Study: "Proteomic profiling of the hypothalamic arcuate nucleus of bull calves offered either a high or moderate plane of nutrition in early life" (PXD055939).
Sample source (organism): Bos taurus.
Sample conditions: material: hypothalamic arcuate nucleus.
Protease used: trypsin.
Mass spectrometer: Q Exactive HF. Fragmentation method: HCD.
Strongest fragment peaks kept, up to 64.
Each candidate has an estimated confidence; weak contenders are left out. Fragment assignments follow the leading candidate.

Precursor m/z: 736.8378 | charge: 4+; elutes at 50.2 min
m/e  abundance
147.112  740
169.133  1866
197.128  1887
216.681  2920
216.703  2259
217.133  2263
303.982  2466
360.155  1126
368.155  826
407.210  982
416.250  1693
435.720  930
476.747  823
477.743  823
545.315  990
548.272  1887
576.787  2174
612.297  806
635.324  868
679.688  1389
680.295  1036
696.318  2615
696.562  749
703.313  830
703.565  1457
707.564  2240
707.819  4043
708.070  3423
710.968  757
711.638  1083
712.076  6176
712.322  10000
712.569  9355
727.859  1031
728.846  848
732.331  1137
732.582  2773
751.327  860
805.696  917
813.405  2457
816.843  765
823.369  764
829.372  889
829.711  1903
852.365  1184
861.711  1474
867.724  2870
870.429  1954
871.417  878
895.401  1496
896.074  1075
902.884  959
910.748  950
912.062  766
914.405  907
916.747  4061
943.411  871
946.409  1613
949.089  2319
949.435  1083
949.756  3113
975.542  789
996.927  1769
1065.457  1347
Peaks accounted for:
  147.112 y1
  545.315 y5
  680.295 y12^2+
  751.327 y14^2+
  816.843 y15^2+
  852.365 y16^2+
  902.884 y17^2+
  946.409 y18^2+
  996.927 y19^2+
  1065.457 y20^2+
  805.696 y23^3+
  829.372 y24^3+
  867.724 y25^3+
  916.747 y26^3+
  949.089 y27^3+
  197.128 b2
  476.747 b9^2+
  914.405 y18-CH4SO^2+
  612.297 b12-H2O^2+
  169.133 a2
  732.331 prec-H2O^4+
  732.582 prec-NH3^4+
  360.155 int(PFD)
  829.711 y24^3+ iso1
Shortlist: {"VPFDAATLHTSTAMAAQHGM(ox)DDDGRGQK": "95%"}
PTMs: oxidation on M20
Matched intensity: 30%
Bonds covered: 15 of 27
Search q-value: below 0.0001
Protein's organism: Bos taurus
Residues whose order the peaks leave open: A6-L8, Q17-D23, G24-Q27